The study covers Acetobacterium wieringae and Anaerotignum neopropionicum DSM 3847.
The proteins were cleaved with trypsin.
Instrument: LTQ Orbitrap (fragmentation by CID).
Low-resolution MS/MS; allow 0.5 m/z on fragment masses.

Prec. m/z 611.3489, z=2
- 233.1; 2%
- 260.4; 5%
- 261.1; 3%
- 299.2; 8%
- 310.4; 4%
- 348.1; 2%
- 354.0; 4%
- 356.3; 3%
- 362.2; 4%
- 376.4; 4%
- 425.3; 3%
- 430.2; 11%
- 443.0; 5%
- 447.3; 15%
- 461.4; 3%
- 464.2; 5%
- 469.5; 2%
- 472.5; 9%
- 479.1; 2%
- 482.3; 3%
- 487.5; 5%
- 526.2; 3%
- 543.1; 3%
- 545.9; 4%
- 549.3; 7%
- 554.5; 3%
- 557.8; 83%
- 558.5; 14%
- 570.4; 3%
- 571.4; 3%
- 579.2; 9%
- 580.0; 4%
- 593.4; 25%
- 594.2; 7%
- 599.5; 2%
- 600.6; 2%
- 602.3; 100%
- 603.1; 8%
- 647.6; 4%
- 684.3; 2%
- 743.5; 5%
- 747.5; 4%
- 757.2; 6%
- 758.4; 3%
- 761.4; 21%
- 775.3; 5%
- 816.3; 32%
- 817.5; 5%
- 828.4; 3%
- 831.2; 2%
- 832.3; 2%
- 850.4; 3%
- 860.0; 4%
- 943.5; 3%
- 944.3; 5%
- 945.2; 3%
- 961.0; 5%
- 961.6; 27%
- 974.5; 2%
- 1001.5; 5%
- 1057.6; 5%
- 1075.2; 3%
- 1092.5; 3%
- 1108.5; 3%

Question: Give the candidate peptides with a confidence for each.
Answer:
  LFTVNTVAQTK - secure

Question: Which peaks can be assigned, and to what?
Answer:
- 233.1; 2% a2
- 260.4; 5% n/a
- 261.1; 3% b2
- 299.2; 8% n/a
- 310.4; 4% n/a
- 348.1; 2% n/a
- 354.0; 4% n/a
- 356.3; 3% n/a
- 362.2; 4% b3
- 376.4; 4% n/a
- 425.3; 3% n/a
- 430.2; 11% y4-NH3
- 443.0; 5% n/a
- 447.3; 15% y4
- 461.4; 3% b4
- 464.2; 5% n/a
- 469.5; 2% n/a
- 472.5; 9% y9-H2O²⁺
- 479.1; 2% n/a
- 482.3; 3% n/a
- 487.5; 5% n/a
- 526.2; 3% n/a
- 543.1; 3% n/a
- 545.9; 4% n/a
- 549.3; 7% n/a
- 554.5; 3% n/a
- 557.8; 83% n/a
- 558.5; 14% n/a
- 570.4; 3% n/a
- 571.4; 3% n/a
- 579.2; 9% n/a
- 580.0; 4% n/a
- 593.4; 25% n/a
- 594.2; 7% n/a
- 599.5; 2% n/a
- 600.6; 2% n/a
- 602.3; 100% prec-H2O²⁺
- 603.1; 8% n/a
- 647.6; 4% n/a
- 684.3; 2% n/a
- 743.5; 5% n/a
- 747.5; 4% n/a
- 757.2; 6% n/a
- 758.4; 3% n/a
- 761.4; 21% y7
- 775.3; 5% b7
- 816.3; 32% n/a
- 817.5; 5% n/a
- 828.4; 3% n/a
- 831.2; 2% n/a
- 832.3; 2% n/a
- 850.4; 3% n/a
- 860.0; 4% n/a
- 943.5; 3% y9-H2O
- 944.3; 5% n/a
- 945.2; 3% n/a
- 961.0; 5% n/a
- 961.6; 27% y9
- 974.5; 2% b9
- 1001.5; 5% n/a
- 1057.6; 5% b10-H2O
- 1075.2; 3% n/a
- 1092.5; 3% n/a
- 1108.5; 3% y10

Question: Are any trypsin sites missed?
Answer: Missed cleavages: none.

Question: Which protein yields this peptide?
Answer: Isonitrile hydratase (inhA, A0A136WB18, Anaerotignum neopropionicum), residues 39 to 49.

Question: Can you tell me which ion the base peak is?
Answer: At m/z 602.3 the ion is prec-H2O²⁺, which denotes the whole peptide after loss of water.

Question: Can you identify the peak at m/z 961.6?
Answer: That's y9 at m/z 961.6, in other words the last 9 residues (TVNTVAQTK), charge 1+.